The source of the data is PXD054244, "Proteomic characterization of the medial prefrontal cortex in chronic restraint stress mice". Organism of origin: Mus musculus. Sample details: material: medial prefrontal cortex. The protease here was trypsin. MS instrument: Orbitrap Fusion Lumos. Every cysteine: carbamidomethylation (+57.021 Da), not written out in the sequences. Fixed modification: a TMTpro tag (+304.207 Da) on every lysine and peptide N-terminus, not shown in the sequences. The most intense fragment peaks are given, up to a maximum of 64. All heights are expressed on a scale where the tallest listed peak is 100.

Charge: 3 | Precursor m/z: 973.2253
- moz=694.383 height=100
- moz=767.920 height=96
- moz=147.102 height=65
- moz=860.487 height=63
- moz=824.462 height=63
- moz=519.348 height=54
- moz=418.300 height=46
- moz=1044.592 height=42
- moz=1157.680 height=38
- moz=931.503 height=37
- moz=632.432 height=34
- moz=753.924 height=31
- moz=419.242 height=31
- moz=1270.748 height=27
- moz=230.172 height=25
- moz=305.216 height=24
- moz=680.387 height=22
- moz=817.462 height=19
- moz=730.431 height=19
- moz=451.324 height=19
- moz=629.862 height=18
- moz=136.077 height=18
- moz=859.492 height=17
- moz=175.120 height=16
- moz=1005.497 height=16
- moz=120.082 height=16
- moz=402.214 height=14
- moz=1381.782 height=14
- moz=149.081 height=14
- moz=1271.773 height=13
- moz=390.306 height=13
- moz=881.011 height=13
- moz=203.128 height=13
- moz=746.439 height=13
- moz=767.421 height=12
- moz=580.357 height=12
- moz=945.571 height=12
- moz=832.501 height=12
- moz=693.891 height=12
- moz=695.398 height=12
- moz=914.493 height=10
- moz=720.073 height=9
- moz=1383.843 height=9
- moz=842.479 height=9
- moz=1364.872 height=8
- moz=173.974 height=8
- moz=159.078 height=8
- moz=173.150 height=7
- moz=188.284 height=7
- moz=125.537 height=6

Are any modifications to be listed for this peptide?
No, none to report.

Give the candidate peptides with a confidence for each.
KMFENEFLLLLNSPTIPFR, 99%

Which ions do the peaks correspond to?
Imm-F 120.082
y1 175.120
cleaved tag 305.216
y3-17 402.214
y3 419.242
b5(2+) 629.862
b6(2+) 694.383
y6 730.431
b7(2+) 767.920
y7 817.462
b8(2+) 824.462
b9(2+) 881.011
y8 931.503
y9 1044.592
y10 1157.680
y11 1270.748
y12 1383.843

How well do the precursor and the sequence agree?
The calculated m/z is 973.2217, so the error is +3.7 ppm.

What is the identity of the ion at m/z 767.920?
The peak at m/z 767.920 belongs to b7(2+), i.e. the first 7 residues (KMFENEF), charge 2+.

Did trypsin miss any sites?
missed=1; after K1.

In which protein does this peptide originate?
Active breakpoint cluster region-related protein (Abr, Q5SSL4), residues 410 to 428.